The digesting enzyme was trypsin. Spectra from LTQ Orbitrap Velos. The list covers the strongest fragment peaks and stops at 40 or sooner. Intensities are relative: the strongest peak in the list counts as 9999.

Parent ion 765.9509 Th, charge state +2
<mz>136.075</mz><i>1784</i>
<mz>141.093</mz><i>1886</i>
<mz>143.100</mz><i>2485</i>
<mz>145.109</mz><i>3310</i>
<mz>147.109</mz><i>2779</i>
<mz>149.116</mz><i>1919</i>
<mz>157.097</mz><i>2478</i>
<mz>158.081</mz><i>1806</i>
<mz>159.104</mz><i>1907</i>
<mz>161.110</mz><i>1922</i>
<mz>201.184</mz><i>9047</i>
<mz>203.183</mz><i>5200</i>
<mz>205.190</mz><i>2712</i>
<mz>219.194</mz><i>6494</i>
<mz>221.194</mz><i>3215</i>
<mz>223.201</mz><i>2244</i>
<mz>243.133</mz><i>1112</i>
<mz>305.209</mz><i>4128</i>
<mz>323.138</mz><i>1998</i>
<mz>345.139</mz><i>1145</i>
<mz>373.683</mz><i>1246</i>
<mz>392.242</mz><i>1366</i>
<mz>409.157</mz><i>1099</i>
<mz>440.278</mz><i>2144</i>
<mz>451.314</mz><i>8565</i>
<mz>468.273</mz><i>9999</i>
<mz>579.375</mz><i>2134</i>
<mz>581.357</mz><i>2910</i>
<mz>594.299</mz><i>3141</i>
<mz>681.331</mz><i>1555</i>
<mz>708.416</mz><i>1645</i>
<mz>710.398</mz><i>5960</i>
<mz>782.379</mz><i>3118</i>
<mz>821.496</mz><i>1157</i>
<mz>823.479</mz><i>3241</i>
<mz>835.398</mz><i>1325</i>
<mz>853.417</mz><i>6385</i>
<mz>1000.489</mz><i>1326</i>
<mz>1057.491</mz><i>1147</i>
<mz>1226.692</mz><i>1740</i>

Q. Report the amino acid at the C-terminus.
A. K = lysine.

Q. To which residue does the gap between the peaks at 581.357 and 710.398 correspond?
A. The step is 129.041; glutamate (E) has residue mass 129.043 and matches it.

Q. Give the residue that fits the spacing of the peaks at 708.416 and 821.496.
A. The spacing comes out at 113.080. That corresponds to leucine or isoleucine (L/I), residue mass 113.084.

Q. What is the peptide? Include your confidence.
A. [iTRAQ8plex]-YIEIEGAK[iTRAQ8plex]
Est. probability: 0.99

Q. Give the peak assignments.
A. 136.075 [immonium Y]; 305.209 [intact tag]; 440.278 [a_1]; 451.314 [y_1]; 468.273 [b_1]; 579.375 [y_3]; 581.357 [b_2]; 708.416 [y_4]; 710.398 [b_3]; 821.496 [y_5]; 823.479 [b_4]

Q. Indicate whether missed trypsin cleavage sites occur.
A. No missed cleavages.